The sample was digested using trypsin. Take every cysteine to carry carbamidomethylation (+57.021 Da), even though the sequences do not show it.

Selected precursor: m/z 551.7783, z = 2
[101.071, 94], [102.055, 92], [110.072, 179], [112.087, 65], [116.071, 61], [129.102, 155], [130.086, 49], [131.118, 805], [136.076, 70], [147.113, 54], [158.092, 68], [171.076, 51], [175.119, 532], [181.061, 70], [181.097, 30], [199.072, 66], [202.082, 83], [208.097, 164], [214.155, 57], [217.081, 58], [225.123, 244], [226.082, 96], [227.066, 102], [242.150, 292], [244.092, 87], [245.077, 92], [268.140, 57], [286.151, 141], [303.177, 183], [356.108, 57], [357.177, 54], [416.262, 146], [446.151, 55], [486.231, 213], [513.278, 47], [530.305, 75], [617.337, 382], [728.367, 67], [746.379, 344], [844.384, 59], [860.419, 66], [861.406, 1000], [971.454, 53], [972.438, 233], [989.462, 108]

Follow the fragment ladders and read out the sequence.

The 2+ precursor ion, m/z 551.7783, has neutral mass 1101.542 Da.

y series, C-terminal residue first, counted from water plus a proton (19.018):
y1 175.119: +156.101 = R
y2 303.177: +128.058 = Q
y3 416.262: +113.085 = L/I
y4 530.305: +114.043 = N
y5 617.337: +87.032 = S
y6 746.379: +129.042 = a gap consistent with E
y7 861.406: +115.027 = D
y8 989.462: +128.056 = Q
The whole peptide (MH+) lies 113.09 above the last y ion, matching L/I

Series: b; read from: N-terminus; start: a proton (1.007):
b2 242.150: +241.143 = perhaps L/I + Q (order unknown)
b3 357.177: +115.027 = D

From these steps alone: LQD{129.042}SNLQR. L stands for leucine or isoleucine, which have the same mass.

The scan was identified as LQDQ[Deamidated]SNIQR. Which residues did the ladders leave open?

The gap of 129.042 is Q[Deamidated], calculated 129.043.
Peptide mass: 1101.541 Da (calculated).

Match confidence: high
Ions assigned: y7 (861.406), y1 (175.119), y5 (617.337), y6 (746.379), b2 (242.150), b2-NH3 (225.123), y8-NH3 (972.438), y8-H2O++ (486.231), y2 (303.177), y3 (416.262), y2-NH3 (286.151), y8 (989.462), immonium Q (101.071), int DQ[Deamidated] (245.077), int QD (244.092), int SN (202.082), y4 (530.305), y1-NH3 (158.092), y6-H2O (728.367), int Q[Deamidated]S-H2O (199.072), immonium R-NH3 (112.087), y7-NH3 (844.384), int Q[Deamidated]S (217.081), a2 (214.155), int DQ[Deamidated]SN (446.151), b3 (357.177), y8-H2O (971.454), y4-NH3 (513.278)